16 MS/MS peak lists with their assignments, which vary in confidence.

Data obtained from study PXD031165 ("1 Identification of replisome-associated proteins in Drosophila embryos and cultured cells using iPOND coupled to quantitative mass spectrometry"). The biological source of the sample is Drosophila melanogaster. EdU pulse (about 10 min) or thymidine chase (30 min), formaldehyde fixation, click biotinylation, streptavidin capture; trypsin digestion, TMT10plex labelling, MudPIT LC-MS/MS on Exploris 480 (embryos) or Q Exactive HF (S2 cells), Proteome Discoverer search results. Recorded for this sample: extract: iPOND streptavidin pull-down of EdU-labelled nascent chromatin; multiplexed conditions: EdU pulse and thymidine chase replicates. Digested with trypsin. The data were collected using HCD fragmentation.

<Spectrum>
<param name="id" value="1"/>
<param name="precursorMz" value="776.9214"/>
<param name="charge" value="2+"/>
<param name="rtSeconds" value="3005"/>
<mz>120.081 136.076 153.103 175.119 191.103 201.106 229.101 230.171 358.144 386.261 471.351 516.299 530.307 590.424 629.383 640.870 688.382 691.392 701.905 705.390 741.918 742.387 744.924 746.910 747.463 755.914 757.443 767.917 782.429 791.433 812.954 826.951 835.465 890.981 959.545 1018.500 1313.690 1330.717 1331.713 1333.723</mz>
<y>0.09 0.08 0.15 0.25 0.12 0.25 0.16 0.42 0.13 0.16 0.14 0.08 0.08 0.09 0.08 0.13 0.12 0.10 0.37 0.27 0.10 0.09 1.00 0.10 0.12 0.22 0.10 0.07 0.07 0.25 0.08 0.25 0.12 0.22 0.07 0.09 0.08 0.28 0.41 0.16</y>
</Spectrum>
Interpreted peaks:
y1 +R	175.12
y4 +QNL	530.31
b2 +IK(tmt)	471.35
b4 +FE	747.46
y6-CH4SO	742.39
y8-CH4SO	1018.50
b6-CH4SO	959.55
a3	590.42
p-CH4SO²⁺	744.92
p-H2O²⁺	767.92
imm F	120.08
cleaved tag	230.17
Likeliest peptide: IK(tmt)FEM(ox)EQNLR
Est. probability: 0.75
Also possible: another sequence or form (prob. 0.25)

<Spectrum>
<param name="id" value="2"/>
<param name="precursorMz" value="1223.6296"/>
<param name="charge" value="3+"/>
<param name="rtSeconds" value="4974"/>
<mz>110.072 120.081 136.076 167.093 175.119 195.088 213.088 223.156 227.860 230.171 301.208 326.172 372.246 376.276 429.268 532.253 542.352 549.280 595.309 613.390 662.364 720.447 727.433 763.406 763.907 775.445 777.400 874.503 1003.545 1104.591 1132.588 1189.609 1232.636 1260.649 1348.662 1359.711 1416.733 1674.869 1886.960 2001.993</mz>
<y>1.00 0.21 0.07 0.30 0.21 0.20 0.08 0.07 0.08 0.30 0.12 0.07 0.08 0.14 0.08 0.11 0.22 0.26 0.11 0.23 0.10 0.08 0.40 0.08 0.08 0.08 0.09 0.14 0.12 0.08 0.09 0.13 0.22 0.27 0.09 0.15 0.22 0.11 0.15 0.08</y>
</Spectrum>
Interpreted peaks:
y1 +R	175.12
y4 +PYN	549.28
y5 +L	662.36
y6 +L	775.45
y10	1232.64
y14	1674.87
y16 +PD	1886.96
b1 +(tmt)-A	301.21
b2 +A	372.25
b3 +G	429.27
b4 +L	542.35
b5 +A	613.39
b6 +N	727.43
b7 +F	874.50
b8 +E	1003.55
b9 +E	1132.59
b10 +G	1189.61
b11 +A	1260.65
b12 +V	1359.71
b13 +G	1416.73
b14²⁺ +H	777.40
y4-NH3	532.25
a9	1104.59
GH-CO internal	167.09
GH internal	195.09
PD internal	213.09
PDL internal	326.17
imm H	110.07
imm F	120.08
imm Y	136.08
cleaved tag	230.17
Likeliest peptide: (tmt)-AAGLANFEEGAVGHINPDLTLDEQAELLPYNR selected as M+2
Est. probability: 0.95
Calculated mass: 3665.8528 Da; Explained intensity: 88%

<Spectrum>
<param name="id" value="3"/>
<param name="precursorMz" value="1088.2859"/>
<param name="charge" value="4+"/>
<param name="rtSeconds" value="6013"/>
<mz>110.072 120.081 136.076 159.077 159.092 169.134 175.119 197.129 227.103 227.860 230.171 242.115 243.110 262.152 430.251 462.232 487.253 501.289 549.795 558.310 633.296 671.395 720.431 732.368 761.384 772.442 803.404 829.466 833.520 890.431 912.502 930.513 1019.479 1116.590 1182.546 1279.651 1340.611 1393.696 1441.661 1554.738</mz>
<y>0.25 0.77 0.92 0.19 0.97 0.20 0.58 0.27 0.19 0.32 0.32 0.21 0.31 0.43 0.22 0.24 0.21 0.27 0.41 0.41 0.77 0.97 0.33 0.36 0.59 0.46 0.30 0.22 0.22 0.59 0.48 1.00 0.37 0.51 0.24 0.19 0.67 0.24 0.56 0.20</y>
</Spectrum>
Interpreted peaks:
y1 +R	175.12
b4	720.43
b5 +L	833.52
imm F	120.08
imm Y	136.08
cleaved tag	230.17
Likeliest peptide: (tmt)-FMLVLASN(deam)TPEQFDYAINDRLDEM(ox)VEFTLPGLEER selected as M+1
Est. probability: 0.35
Also possible: (tmt)-FMLVLASNTPEQFDYAIN(deam)DRLDEM(ox)VEFTLPGLEER selected as M+1 (prob. 0.15); (tmt)-FMLVLASNTPEQ(deam)FDYAINDRLDEM(ox)VEFTLPGLEER selected as M+1 (prob. 0.05); another sequence or form (prob. 0.45)

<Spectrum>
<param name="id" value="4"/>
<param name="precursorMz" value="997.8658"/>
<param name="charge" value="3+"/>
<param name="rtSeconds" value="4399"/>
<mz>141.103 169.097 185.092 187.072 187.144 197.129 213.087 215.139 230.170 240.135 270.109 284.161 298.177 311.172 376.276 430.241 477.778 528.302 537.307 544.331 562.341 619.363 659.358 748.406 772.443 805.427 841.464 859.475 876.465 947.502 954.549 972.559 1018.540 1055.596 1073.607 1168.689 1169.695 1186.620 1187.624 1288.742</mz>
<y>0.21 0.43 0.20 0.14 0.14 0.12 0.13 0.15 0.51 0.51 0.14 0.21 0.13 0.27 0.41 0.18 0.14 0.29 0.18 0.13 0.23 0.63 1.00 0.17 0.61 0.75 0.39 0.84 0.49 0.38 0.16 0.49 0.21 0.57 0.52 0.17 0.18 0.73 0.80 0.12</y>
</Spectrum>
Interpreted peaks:
y1 +K(tmt)	376.28
y3 +GE	562.34
y4 +G	619.36
y5 +E	748.41
y6 +G	805.43
y7 +A	876.47
y8 +A	947.50
y9 +A	1018.54
y11 +PA	1186.62
b3 +(tmt)-SLN	544.33
b4 +D	659.36
b5 +L	772.44
b6 +S	859.48
b7 +L	972.56
b8 +T	1073.61
b6-H2O	841.46
b7-H2O	954.55
b8-H2O	1055.60
b9-H2O	1168.69
AP-CO internal	141.10
AP internal	169.10
GE internal	187.07
LT-CO internal	187.14
LT-H2O internal	197.13
LT internal	215.14
APA internal	240.14
APAA internal	311.17
cleaved tag	230.17
b9-H2O 13C	1169.70
y11 13C	1187.62
Likeliest peptide: (tmt)-SLNDLSLTITTGGETAPAAAAGEGGEK(tmt) selected as M+2
Est. probability: 0.99
Calculated mass: 2988.5657 Da; Explained intensity: 88%

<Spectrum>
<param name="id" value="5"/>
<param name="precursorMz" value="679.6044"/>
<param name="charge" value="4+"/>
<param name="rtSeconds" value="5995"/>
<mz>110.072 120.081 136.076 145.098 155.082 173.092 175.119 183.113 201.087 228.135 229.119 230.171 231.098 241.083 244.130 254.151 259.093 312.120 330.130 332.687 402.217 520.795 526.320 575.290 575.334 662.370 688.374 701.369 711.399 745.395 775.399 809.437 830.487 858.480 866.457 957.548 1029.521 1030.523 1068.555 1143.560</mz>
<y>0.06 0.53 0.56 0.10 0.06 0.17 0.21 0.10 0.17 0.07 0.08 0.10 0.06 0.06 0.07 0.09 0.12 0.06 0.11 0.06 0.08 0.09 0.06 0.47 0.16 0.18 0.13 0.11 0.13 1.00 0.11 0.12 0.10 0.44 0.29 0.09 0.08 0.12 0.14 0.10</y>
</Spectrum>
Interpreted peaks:
y1 +R	175.12
y5	575.33
y6 +S	662.37
y7 +F	809.44
y8 +G	866.46
y9 +Y	1029.52
y10 +N	1143.56
b3 +(tmt)-TED	575.29
b4 +I	688.37
b5 +G	745.40
b6 +I	858.48
b7 +V	957.55
y3-NH3	402.22
a6	830.49
TA-CO internal	145.10
TA-H2O internal	155.08
TA internal	173.09
AE internal	201.09
LN internal	228.14
DI internal	229.12
EE-CO internal	231.10
EE-H2O internal	241.08
SGV internal	244.13
EE internal	259.09
AEE-H2O internal	312.12
AEE internal	330.13
imm F	120.08
imm Y	136.08
cleaved tag	230.17
y9 13C	1030.52
Likeliest peptide: (tmt)-TEDIGIVTAEEALNYGFSGVMLR selected as M+1
Est. probability: 0.99
Calculated mass: 2713.3836 Da; Explained intensity: 86%

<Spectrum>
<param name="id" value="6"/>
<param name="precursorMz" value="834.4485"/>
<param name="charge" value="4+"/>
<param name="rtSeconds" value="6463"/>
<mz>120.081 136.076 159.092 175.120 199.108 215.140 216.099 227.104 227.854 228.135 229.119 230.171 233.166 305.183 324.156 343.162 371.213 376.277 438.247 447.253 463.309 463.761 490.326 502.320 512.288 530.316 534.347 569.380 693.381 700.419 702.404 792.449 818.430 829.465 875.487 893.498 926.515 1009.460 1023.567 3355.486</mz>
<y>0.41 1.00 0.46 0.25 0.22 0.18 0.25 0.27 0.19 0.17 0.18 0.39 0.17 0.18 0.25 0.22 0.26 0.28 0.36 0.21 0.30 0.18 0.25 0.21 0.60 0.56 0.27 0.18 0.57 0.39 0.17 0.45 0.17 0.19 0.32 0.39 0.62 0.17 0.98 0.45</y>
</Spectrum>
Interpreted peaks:
y1 +R	175.12
y5	569.38
y6 +M	700.42
y7 +E	829.47
y8 +P	926.52
y8²⁺	463.76
y9 +P	1023.57
y9²⁺	512.29
b3 +(tmt)-SNV	530.32
b4 +Y	693.38
b5 +V	792.45
b6 +T	893.50
b6-H2O	875.49
a3	502.32
PE-CO internal	199.11
TL internal	215.14
SQ internal	216.10
PE internal	227.10
LN internal	228.14
DL internal	229.12
PPE internal	324.16
LND internal	343.16
imm Y	136.08
cleaved tag	230.17
Likeliest peptide: (tmt)-SNVYVTLLNDLYSVSQADVPPEMAPLIR selected as M+1
Est. probability: 0.90
Calculated mass: 3332.7529 Da; Explained intensity: 68%

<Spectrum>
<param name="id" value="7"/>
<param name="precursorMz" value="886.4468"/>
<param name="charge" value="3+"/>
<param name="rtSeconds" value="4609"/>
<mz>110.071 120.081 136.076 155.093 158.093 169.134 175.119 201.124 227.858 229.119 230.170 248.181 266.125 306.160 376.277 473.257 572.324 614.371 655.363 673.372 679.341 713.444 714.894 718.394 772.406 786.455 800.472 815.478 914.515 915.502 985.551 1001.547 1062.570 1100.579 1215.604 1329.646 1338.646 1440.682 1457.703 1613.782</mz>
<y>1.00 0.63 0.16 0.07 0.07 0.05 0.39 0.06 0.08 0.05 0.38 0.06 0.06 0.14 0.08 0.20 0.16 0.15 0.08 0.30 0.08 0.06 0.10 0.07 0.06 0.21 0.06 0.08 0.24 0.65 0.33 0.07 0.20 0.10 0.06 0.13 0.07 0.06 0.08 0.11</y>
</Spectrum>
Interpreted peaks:
y1 +R	175.12
y2 +M	306.16
y6	718.39
y8 +PV	914.52
y9 +A	985.55
y10 +D	1100.58
y11 +D	1215.60
y12 +N	1329.65
y13 +Q	1457.70
b2 +(tmt)-NE	473.26
b3 +V	572.32
b4 +T	673.37
b5 +L	786.46
b6 +E	915.50
b7 +F	1062.57
y1-NH3	158.09
y13-NH3	1440.68
b4-H2O	655.36
VT internal	201.12
EV internal	229.12
HQ internal	266.13
imm H	110.07
imm F	120.08
cleaved tag	230.17
Likeliest peptide: (tmt)-NEVTLEFHQNDDAPVGLLEMR selected as M+1
Est. probability: 0.99
Calculated mass: 2655.3166 Da; Explained intensity: 81%

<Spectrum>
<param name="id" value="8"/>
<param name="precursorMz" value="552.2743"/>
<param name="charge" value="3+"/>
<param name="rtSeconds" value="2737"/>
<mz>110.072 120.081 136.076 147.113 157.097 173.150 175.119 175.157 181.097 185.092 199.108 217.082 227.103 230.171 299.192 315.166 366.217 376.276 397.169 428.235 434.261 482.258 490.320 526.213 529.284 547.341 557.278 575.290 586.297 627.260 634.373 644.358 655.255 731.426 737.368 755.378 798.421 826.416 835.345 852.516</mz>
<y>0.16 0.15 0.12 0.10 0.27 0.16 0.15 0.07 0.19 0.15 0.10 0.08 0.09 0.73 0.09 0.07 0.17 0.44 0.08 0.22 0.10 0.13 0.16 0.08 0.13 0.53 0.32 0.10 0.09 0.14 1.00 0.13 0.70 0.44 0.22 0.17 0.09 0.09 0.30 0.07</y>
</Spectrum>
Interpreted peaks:
y1 +K(tmt)	376.28
y2 +N	490.32
y3 +G	547.34
y4 +S	634.37
y5 +P	731.43
y5²⁺	366.22
b1 +(tmt)-S(ph)	397.17
b2 +E	526.21
b3 +E	655.26
b2-H3PO4	428.24
b3-H3PO4	557.28
b5-H3PO4	755.38
b5-H2O	835.35
b6-H3PO4	826.42
a3	627.26
PS-CO internal	157.10
PT-H2O internal	181.10
PS internal	185.09
PT internal	199.11
EP internal	227.10
cleaved tag	230.17
Likeliest peptide: (tmt)-S(ph)EEPTAPSGNK(tmt)
Est. probability: 0.99
Calculated mass: 1653.8017 Da; Explained intensity: 74%

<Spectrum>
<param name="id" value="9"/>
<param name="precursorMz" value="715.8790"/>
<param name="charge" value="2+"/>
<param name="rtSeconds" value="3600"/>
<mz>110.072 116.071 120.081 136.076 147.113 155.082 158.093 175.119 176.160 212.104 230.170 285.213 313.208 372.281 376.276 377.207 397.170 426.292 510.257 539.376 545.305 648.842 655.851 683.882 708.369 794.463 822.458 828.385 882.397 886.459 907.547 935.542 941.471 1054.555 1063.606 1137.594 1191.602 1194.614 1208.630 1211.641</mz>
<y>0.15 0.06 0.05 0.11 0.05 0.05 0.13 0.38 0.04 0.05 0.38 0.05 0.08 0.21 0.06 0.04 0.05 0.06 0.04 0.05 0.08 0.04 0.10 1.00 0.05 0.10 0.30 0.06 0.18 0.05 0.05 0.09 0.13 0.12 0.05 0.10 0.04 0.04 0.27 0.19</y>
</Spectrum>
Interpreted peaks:
y1 +R	175.12
y4 +IQE	545.31
y7 +D(-h2o)GE	828.39
y8 +L	941.47
y9 +I	1054.56
b1 +(tmt)-M(ox)	377.21
b6	886.46
y1-NH3	158.09
b2-CH4SO	426.29
b3-CH4SO	539.38
b6-CH4SO	822.46
b7-CH4SO	935.54
b8-CH4SO	1063.61
p-CH4SO²⁺	683.88
cleaved tag	230.17
Likeliest peptide: (tmt)-M(ox)ILD(-h2o)GEIQER
Est. probability: 0.80
Also possible: (tmt)-M(ox)ILDGE(-h2o)IQER (prob. 0.10)

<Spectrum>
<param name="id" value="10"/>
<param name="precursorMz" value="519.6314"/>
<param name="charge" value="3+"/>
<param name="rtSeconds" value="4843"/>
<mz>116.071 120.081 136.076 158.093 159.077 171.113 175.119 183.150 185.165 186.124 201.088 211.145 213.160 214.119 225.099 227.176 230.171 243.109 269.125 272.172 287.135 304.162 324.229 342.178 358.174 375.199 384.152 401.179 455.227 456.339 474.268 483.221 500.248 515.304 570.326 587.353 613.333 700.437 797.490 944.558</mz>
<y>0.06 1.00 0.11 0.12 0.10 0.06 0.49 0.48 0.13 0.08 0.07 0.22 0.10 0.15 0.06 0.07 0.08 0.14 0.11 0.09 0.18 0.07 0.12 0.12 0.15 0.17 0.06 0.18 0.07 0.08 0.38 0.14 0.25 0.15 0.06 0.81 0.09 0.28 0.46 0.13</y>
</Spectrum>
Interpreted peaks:
y1 +R	175.12
y2 +E	304.16
y3 +A	375.20
y4 +V	474.27
y5 +L	587.35
y6 +I	700.44
y7 +P	797.49
y8 +F	944.56
b2 +SA	159.08
b3 +Q	287.14
b4 +N	401.18
b5 +V	500.25
b6 +I	613.33
y1-NH3	158.09
y3-NH3	358.17
y5-NH3	570.33
b3-H2O	269.13
b4-NH3	384.15
b5-NH3	483.22
VA internal	171.11
PI-CO internal	183.15
VI-CO internal	185.17
NV-CO internal	186.12
AE internal	201.09
PI internal	211.15
VI internal	213.16
NV internal	214.12
IL internal	227.18
QN internal	243.11
PIL internal	324.23
QNV internal	342.18
imm F	120.08
Likeliest peptide: SAQNVIFPILVAER
Est. probability: 0.99
Calculated mass: 1555.8722 Da; Explained intensity: 91%

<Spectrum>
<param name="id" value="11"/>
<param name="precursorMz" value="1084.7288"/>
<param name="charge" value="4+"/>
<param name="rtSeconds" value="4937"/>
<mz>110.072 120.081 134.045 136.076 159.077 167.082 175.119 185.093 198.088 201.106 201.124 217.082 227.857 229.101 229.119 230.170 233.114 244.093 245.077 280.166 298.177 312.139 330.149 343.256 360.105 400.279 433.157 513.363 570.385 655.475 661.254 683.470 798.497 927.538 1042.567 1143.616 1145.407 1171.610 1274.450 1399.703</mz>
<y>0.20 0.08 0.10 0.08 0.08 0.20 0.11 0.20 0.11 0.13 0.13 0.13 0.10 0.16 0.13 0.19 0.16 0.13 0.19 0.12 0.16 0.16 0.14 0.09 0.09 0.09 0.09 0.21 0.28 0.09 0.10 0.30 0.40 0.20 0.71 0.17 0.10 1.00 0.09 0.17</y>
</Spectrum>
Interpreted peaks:
y1 +D	134.05
y2 +V	233.11
b1 +(tmt)-L	343.26
b2 +G	400.28
b3 +L	513.36
b4 +G	570.39
b5 +I	683.47
b6 +D	798.50
b7 +E	927.54
b8 +D	1042.57
b9 +E	1171.61
b11 +PM	1399.70
a5	655.48
a9	1143.62
SA internal	159.08
PS-H2O internal	167.08
PS internal	185.09
PM-CO internal	201.11
SL internal	201.12
TD internal	217.08
PM internal	229.10
ID internal	229.12
AGD internal	244.09
DE internal	245.08
PSL-H2O internal	280.17
PSL internal	298.18
PMT-H2O internal	312.14
PMT internal	330.15
DED internal	360.11
TTDD internal	433.16
PMTTDD internal	661.25
imm H	110.07
cleaved tag	230.17
Likeliest peptide: (tmt)-LGLGIDEDEPMTTDDAQSAGDAPSLVEDTEDASHMEEVD selected as M+2
Est. probability: 0.90
Calculated mass: 4332.8736 Da; Explained intensity: 91%

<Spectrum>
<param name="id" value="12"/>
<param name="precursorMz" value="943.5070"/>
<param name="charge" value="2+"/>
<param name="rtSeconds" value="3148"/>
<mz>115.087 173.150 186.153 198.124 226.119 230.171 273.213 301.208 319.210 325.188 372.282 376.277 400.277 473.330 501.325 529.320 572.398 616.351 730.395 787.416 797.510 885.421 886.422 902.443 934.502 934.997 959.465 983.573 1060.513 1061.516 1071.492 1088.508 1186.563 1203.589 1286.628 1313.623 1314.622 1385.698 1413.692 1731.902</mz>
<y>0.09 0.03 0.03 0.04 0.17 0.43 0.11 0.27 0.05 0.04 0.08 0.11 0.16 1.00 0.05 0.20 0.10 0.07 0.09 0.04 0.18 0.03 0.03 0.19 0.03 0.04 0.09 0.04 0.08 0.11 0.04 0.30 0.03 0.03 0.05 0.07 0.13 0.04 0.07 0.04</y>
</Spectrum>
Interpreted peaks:
y1 +K(tmt)	376.28
y2 +P	473.33
y3 +V	572.40
y5 +PQ	797.51
y7 +GE	983.57
b1 +(tmt)-A	301.21
b2 +V	400.28
b3 +E	529.32
b4 +S	616.35
b5 +N	730.40
b6 +G	787.42
b7 +D	902.44
b8 +G	959.47
b9 +E	1088.51
b11 +PQ	1313.62
b7-NH3	885.42
a1	273.21
a2	372.28
a3	501.33
a9	1060.51
p-NH3²⁺	934.50
PQ-CO internal	198.12
PQ internal	226.12
PQV internal	325.19
cleaved tag	230.17
b7-NH3 13C	886.42
p-NH3²⁺ 13C	935.00
a9 13C	1061.52
b11 13C	1314.62
Likeliest peptide: (tmt)-AVESNGDGEPQVPK(tmt) selected as M+1
Est. probability: 0.99
Calculated mass: 1883.9995 Da; Explained intensity: 90%

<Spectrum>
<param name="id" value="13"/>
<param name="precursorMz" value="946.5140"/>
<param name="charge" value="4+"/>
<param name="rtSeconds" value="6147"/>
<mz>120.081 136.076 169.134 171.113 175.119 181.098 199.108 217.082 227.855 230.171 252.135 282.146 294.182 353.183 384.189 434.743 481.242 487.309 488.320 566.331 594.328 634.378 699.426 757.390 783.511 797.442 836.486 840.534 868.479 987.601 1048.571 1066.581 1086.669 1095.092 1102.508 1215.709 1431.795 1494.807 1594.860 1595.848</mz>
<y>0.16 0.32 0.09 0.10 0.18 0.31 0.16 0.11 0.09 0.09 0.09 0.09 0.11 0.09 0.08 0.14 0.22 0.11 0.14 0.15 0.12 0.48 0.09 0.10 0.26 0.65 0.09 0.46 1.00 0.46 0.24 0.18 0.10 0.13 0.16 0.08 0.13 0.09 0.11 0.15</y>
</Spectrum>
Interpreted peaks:
y1 +R	175.12
y4 +SII	488.32
y7 +PVV	783.51
y8 +G	840.53
y9 +F	987.60
y10 +V	1086.67
y11 +E	1215.71
y13 +SE	1431.80
y14 +Y	1594.86
b3 +(tmt)-GSL	487.31
b4 +F	634.38
b5 +Y	797.44
b6 +A	868.48
b8 +PT	1066.58
b12	1494.81
b8-H2O	1048.57
PT-CO internal	171.11
PT-H2O internal	181.10
PT internal	199.11
TD internal	217.08
PPS internal	282.15
VPP internal	294.18
PPSA internal	353.18
PSAQ internal	384.19
PPSAQ internal	481.24
PPSAQL internal	594.33
imm F	120.08
imm Y	136.08
cleaved tag	230.17
Likeliest peptide: (tmt)-GSLFYAPTIVTDVPPSAQLYSEEVFGPVVSIIR selected as M+2
Est. probability: 0.90
Calculated mass: 3780.0229 Da; Explained intensity: 84%

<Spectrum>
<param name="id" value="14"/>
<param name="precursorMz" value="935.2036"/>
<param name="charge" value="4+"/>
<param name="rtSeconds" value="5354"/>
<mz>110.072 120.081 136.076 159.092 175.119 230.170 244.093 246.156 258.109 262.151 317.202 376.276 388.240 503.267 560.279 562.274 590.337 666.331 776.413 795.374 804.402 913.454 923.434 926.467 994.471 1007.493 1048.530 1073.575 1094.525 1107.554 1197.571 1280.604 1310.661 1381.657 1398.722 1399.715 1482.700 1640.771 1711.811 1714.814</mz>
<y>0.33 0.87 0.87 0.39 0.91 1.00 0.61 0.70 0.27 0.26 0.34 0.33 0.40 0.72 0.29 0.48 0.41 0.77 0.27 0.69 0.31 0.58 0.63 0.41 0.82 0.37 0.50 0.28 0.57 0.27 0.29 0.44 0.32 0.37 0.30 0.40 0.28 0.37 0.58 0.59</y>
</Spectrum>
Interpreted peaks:
y1 +R	175.12
y2 +S	262.15
y4 +HY	562.27
y6 +LE	804.40
y9 +GLV	1073.58
y12 +PNN	1398.72
b1 +(tmt)-S	317.20
b3 +GE	503.27
b4 +Y	666.33
b5 +E	795.37
b6 +Q	923.43
b7 +A	994.47
b8 +I	1107.55
QD internal	244.09
EQ internal	258.11
imm H	110.07
imm F	120.08
imm Y	136.08
cleaved tag	230.17
y12 13C	1399.72
Likeliest peptide: (tmt)-SGEYEQAIQDFDQVLQEEPNNGLVLEHYSR selected as M+1
Est. probability: 0.85
Also possible: another sequence or form (prob. 0.15)
Calculated mass: 3735.7856 Da; Explained intensity: 57%

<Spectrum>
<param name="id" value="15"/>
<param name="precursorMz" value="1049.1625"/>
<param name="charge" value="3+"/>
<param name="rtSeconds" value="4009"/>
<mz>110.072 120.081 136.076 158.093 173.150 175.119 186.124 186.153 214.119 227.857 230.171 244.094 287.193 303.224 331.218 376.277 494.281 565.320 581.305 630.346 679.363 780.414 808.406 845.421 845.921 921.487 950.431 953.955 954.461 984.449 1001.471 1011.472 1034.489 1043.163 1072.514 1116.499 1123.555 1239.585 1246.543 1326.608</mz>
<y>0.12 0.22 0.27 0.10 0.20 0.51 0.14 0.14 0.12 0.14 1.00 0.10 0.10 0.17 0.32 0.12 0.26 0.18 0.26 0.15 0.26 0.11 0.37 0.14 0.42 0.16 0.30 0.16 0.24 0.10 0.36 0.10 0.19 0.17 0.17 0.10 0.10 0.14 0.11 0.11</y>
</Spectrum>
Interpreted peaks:
y1 +R	175.12
y5	581.31
y8 +QYE	1001.47
y9 +D	1116.50
y12²⁺ +SK(tmt)E	845.42
b1 +(tmt)-T	331.22
b2 +Y	494.28
b3 +A	565.32
b4 +N	679.36
b5 +E	808.41
b6 +L	921.49
b8 +SD	1123.56
y1-NH3	158.09
y8-NH3	984.45
a1	303.22
a5	780.41
NE internal	244.09
imm F	120.08
imm Y	136.08
cleaved tag	230.17
y12²⁺ 13C	845.92
Likeliest peptide: (tmt)-TYANELSDDTDSK(tmt)EDQYESTFAR selected as M+2
Est. probability: 0.99
Calculated mass: 3142.4620 Da; Explained intensity: 65%

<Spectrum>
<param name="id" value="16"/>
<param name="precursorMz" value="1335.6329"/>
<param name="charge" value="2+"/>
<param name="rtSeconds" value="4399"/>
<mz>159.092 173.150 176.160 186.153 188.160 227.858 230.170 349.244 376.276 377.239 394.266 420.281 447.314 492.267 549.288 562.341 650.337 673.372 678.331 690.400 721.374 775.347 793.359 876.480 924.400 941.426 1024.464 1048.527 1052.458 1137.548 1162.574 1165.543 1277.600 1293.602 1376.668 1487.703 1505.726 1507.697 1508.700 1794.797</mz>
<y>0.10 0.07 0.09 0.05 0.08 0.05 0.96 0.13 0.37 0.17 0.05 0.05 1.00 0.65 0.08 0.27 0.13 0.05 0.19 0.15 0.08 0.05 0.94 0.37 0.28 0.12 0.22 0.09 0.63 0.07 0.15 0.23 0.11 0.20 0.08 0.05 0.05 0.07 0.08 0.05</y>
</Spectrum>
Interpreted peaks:
y1 +K(tmt)	376.28
y2 +A	447.31
y3 +D	562.34
y4 +Q	690.40
y5 +W	876.48
y7 +GD	1048.53
y8 +N	1162.57
y9 +D	1277.60
y10 +V	1376.67
b1 +(tmt)-F	377.24
b2 +D	492.27
b3 +G	549.29
b4 +E	678.33
b5 +D	793.36
b6 +M	924.40
b7 +Q	1052.46
b8 +I	1165.54
b9 +Q	1293.60
b11 +VD	1507.70
y4-NH3	673.37
y11-NH3	1487.70
b5-H2O	775.35
a1	349.24
a4	650.34
a7	1024.46
a8	1137.55
imm W	159.09
cleaved tag	230.17
b11 13C	1508.70
Likeliest peptide: (tmt)-FDGEDMQIQVDNGDWQDAK(tmt) selected as M+1
Est. probability: 0.99
Calculated mass: 2668.2481 Da; Explained intensity: 91%